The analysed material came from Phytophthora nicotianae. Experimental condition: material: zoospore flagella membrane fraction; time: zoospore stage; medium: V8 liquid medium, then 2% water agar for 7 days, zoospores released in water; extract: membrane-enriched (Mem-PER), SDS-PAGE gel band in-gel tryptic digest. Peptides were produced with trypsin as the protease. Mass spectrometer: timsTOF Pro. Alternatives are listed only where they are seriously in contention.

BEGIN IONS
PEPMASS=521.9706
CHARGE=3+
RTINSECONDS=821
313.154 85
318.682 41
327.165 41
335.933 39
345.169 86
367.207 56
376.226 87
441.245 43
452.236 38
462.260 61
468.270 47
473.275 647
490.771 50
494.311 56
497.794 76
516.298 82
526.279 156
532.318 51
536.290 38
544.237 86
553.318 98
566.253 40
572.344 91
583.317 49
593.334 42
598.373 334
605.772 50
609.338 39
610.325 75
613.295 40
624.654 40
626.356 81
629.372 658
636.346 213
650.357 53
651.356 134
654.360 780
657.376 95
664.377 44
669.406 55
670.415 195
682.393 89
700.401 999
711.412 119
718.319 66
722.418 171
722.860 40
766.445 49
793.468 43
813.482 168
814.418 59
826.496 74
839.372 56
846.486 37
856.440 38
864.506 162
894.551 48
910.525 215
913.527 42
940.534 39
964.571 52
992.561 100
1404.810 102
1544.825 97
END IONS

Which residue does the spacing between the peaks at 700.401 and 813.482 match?
The observed gap, 113.081, agrees with the residue mass of leucine or isoleucine (L/I), 113.084.

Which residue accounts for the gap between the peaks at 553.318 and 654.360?
Gap 101.042: threonine (T), residue mass 101.048.

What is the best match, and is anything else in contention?
AAAKPNTPLAGVPGTAK [0.99]

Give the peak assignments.
y4 at 376.226; y5 at 473.275; y6 at 572.344; y7 at 629.372; y8 at 700.401; y9 at 813.482; y10 at 910.525; y15^2 at 711.412; b6 at 553.318; b7 at 654.360; b9 at 864.506; b10^2 at 468.270; b11 at 992.561; y8-18 at 682.393; y11-17^2 at 497.794; y15-17 at 1404.810; b6-17 at 536.290; b7-18 at 636.346; b7-18^2 at 318.682; b8-18^2 at 367.207; b9-18 at 846.486; parent-17^3 at 516.298; int(PNT) at 313.154; int(KPNT) at 441.245

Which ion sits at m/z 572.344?
For m/z 572.344, the assignment is y6: the last 6 residues (VPGTAK), charge 1+.

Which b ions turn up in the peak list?
b6, b7, b9, b10 and b11.

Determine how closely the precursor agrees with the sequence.
With a calculated m/z of 521.9666, the error comes to +7.6 ppm.